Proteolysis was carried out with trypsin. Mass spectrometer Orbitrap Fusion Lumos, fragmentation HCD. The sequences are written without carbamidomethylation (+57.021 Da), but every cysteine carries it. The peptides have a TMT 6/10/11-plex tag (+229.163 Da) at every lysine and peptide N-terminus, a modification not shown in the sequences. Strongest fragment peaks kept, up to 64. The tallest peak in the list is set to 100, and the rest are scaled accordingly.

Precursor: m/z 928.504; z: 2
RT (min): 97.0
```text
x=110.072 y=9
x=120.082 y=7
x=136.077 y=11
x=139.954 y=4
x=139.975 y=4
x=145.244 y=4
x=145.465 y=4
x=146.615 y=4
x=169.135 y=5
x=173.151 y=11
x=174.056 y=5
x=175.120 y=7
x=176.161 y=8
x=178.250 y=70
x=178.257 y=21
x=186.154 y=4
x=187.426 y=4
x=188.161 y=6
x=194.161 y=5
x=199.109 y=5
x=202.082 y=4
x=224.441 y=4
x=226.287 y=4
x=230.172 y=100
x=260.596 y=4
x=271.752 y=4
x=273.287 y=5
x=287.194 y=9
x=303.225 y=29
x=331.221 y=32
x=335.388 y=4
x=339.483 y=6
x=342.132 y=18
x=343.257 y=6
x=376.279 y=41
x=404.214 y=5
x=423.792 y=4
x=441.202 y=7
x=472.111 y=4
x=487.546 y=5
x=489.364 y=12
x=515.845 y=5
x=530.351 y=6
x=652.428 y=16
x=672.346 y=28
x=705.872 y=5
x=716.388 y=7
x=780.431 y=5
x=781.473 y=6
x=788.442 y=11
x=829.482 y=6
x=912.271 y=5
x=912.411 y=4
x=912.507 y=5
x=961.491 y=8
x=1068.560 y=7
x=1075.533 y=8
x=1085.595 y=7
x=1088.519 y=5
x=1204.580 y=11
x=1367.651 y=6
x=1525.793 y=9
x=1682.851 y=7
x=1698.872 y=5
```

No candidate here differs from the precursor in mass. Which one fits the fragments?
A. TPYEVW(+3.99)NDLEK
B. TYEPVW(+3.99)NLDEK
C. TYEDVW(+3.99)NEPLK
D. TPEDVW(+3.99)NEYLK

D, i.e. TPEDVW(+3.99)NEYLK. Matched b and y ions: 3 for A, 3 for B, 6 for C and 12 for D.

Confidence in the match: 90%
Fragment assignments: 136.077 Y immonium; 230.172 tag ion; 303.225 a1; 331.221 b1; 342.132 internal PED; 376.279 y1; 441.202 internal PEDV; 489.364 y2; 652.428 y3; 672.346 b4; 781.473 y4; 961.491 b6; 1068.560 y6-NH3; 1075.533 b7; 1085.595 y6; 1204.580 b8; 1367.651 b9; 1525.793 y10